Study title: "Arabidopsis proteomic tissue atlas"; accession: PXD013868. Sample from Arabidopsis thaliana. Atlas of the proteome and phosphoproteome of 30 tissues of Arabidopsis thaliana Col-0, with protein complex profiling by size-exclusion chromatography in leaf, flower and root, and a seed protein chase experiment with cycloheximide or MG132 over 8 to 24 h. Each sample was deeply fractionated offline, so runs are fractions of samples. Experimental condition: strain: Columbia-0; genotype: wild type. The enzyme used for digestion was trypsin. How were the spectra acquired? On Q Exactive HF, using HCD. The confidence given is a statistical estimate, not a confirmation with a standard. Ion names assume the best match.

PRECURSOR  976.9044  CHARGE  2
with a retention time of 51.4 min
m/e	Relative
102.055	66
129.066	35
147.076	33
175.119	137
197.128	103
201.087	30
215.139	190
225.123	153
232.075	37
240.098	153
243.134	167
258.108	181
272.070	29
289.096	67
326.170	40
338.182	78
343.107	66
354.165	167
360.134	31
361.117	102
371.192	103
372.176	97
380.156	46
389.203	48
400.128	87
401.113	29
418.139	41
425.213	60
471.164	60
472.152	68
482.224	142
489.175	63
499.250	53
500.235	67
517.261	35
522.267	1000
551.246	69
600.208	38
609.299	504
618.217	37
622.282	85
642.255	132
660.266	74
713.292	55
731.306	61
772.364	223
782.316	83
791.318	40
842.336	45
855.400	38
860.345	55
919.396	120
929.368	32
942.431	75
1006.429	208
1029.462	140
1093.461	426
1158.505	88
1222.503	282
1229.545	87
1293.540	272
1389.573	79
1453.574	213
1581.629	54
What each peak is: 175.119 (y1+), 338.182 (y2+), 425.213 (y3+), 522.267 (y4+), 609.299 (y5+), 772.364 (y6+), 919.396 (y7+), 1006.429 (y8+), 1093.461 (y9+), 1222.503 (y10+), 1293.540 (y11+), 1453.574 (y12+), 1581.629 (y13+), 791.318 (y13++), 243.134 (b2+), 372.176 (b3+), 500.235 (b4+), 660.266 (b5+), 731.306 (b6+), 860.345 (b7+), 855.400 (y7-CH4SO+), 942.431 (y8-CH4SO+), 1029.462 (y9-CH4SO+), 1158.505 (y10-CH4SO+), 1229.545 (y11-CH4SO+), 1389.573 (y12-CH4SO+), 782.316 (y13-H2O++), 225.123 (b2-H2O+), 354.165 (b3-H2O+), 482.224 (b4-H2O+), 642.255 (b5-H2O+), 713.292 (b6-H2O+), 842.336 (b7-H2O+), 929.368 (b8-H2O+), 102.055 (a1+), 215.139 (a2+), 201.087 (int AE), 232.075 (int C(cam)A), 240.098 (int EQ-H2O), 258.108 (int EQ), 289.096 (int QC(cam)), 343.107 (int C(cam)AE-H2O), 360.134 (int QC(cam)A), 361.117 (int C(cam)AE), 371.192 (int LEQ), 400.128 (int EQC(cam)-H2O), 418.139 (int EQC(cam)), 489.175 (int EQC(cam)A)
Peptide: ELEQC(cam)AESSM(ox)YSPSYR 0.99
Formula: C80H121N21O32S2 | Calculated monoisotopic mass: 1951.7928 Da | Intensity explained: 89% | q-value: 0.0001 | Measured neutral mass: 1951.794 Da | Residues the ladder does not order: E1-L2